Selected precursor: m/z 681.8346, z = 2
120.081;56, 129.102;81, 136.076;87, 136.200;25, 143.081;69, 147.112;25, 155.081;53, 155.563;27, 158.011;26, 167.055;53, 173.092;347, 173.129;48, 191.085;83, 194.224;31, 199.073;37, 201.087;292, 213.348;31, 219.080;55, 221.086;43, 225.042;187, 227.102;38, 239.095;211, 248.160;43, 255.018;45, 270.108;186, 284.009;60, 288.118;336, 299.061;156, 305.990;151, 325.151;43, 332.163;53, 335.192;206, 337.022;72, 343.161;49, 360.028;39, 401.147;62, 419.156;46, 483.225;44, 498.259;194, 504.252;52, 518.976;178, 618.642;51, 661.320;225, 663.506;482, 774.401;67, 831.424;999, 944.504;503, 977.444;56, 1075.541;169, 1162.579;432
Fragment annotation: y1-H2O (129.102) | imm Y (136.076) | y1 (147.112) | a2 (173.092) | int SM-CO (191.085) | b2 (201.087) | int SM (219.080) | y2 (248.160) | b3-H2O (270.108) | b3 (288.118) | int SML (332.163) | y3 (335.192) | b4-H2O (401.147) | b4 (419.156) | y4 (498.259) | y5 (661.320) | y6 (774.401) | y7 (831.424) | y8 (944.504) | y9 (1075.541) | y10 (1162.579)
Assignment: AQ[+0.9840]SMLGLYYSTK
P(correct): 99%
Molecular formula: C61H95N13O20S
Error: +0.7 ppm
Matched intensity: 65%
Bond coverage: 10 of 11
Order taken from the database: A1-Q2

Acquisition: The specimen is from Homo sapiens. Protein digestion was performed with trypsin. Fragmentation was carried out by HCD.